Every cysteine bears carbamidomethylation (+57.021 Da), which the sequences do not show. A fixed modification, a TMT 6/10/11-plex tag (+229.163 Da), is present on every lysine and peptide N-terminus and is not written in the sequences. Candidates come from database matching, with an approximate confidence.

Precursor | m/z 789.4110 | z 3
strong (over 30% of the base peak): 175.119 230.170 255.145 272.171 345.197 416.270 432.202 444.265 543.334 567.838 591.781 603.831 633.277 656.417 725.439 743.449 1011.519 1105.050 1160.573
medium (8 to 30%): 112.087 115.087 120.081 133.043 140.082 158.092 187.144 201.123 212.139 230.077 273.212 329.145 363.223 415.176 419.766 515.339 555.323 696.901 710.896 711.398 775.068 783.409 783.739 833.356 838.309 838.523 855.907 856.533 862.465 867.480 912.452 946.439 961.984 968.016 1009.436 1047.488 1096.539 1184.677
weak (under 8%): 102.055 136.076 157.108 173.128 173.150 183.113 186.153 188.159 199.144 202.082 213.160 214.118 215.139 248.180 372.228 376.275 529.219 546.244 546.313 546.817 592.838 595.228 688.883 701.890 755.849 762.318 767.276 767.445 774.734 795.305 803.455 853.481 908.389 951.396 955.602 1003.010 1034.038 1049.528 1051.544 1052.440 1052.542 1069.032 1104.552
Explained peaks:
345.197 b1+
543.334 b3+
743.449 b5+
272.171 y2+
444.265 b2+
230.170 intact tag
656.417 b4+
725.439 b5-H2O+
255.145 y2-NH3+
175.119 y1+
633.277 y5+
1011.519 y18++
1160.573 y10+
416.270 a2+
432.202 y3+
783.739 parent-NH3+++
112.087 imm. R-NH3
838.523 b6-H2O+
856.533 b6+
833.356 y7+
187.144 internal LT-CO
201.123 internal LS
158.092 y1-NH3+
961.984 y17++
912.452 y16++
415.176 y3-NH3+
783.409 parent-H2O+++
133.043 imm. C(cam)
515.339 a3+
855.907 y15++
946.439 y8+
1047.488 y9+
762.318 y6+
214.118 internal VN
215.139 internal LT
173.128 internal LS-CO
529.219 y4-NH3+
1003.010 y18-NH3++
199.144 internal VV
546.244 y4+
955.602 b7+
213.160 internal VL
183.113 internal LS-H2O
202.082 internal SN
102.055 imm. E
157.108 y1-H2O+
755.849 y13++
Suggested sequence: DVVLSIVNDLTIAESNCPR and a sodium ion in place of a proton (+21.982 Da), position not fixed by the fragments (confidence 90%)
Protein match: Collagen alpha-3(VI) chain (COL6A3, P12111)
Residues: 2423-2441
Precursor neutral mass: 2365.211 Da

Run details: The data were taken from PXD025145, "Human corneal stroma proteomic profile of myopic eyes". The specimen is from Homo sapiens. Conditions of this sample: run type: fraction series; material: corneal stroma tissue (surgical lenticule); clinical group: myopia; tmt channels: low myopia (3 pools) and high myopia (3 pools); fraction: fraction 8. Cleaved with trypsin. MS instrument: Q Exactive | fragmentation: HCD.